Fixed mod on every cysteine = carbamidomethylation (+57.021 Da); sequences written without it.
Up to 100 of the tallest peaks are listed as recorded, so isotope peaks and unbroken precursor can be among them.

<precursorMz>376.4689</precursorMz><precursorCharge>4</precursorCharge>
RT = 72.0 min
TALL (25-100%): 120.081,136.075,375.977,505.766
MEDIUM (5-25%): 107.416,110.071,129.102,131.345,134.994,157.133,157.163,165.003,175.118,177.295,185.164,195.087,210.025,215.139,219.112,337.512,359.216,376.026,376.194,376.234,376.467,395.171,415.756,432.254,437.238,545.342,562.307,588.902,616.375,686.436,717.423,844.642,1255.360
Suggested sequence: GKTSAEVLTALKER [highly likely]
PTMs: none
Bonds covered: 6 of 13
Peak annotations: 175.12 = y(1) | 717.42 = y(6) | 415.76 = y(7)^2+ | 616.38 = y(5) | 359.22 = y(6)^2+ | 376.47 = p^4+ | 545.34 = y(4) | 432.25 = y(3)

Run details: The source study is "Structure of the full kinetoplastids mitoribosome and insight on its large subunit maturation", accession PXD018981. Species in the dataset: Leishmania tarentolae and Trypanosoma cruzi cruzi. The sample was digested using trypsin. Analysis was carried out on Q Exactive.